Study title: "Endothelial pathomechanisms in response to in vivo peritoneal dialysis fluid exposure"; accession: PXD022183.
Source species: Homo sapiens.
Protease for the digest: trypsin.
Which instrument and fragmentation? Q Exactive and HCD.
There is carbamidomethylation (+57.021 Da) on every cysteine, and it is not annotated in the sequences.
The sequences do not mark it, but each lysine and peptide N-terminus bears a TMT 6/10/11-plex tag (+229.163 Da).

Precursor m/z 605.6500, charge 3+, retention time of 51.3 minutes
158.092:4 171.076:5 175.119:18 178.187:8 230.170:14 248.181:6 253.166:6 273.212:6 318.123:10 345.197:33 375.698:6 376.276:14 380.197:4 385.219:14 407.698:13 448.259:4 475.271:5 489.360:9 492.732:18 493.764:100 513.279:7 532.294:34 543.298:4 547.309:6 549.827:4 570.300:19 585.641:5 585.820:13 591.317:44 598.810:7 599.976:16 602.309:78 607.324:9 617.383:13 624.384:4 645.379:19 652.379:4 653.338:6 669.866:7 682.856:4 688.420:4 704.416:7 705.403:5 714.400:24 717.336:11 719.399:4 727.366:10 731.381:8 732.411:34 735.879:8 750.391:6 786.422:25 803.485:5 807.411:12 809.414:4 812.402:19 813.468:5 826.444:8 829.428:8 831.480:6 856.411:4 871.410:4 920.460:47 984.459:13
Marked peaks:
m/z 175.12: y1
m/z 513.28: y5
m/z 570.30: y6
m/z 717.34: y7
m/z 407.70: y8^2
m/z 871.41: y9
m/z 984.46: y10
m/z 492.73: y10^2
m/z 475.27: b3
m/z 532.29: b4
m/z 645.38: b5
m/z 732.41: b6
m/z 831.48: b7
m/z 158.09: y1-17
m/z 653.34: y7-64
m/z 750.39: y8-64
m/z 375.70: y8-64^2
m/z 807.41: y9-64
m/z 920.46: y10-64
m/z 714.40: b6-18
m/z 813.47: b7-18
m/z 617.38: a5
m/z 704.42: a6
m/z 803.49: a7
m/z 599.98: precursor-17^3
m/z 230.17: whole tag
Peptide call: STGGISVP[Oxidation]GPM[Oxidation]GPSGPR (very likely)
Mods: oxidation on P8 and oxidation on M11
Error: +4.8 ppm
Explained intensity: 41%
Cleavages seen: 11 of 16
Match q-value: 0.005
Species: Homo sapiens
Observed mass: 1813.928 Da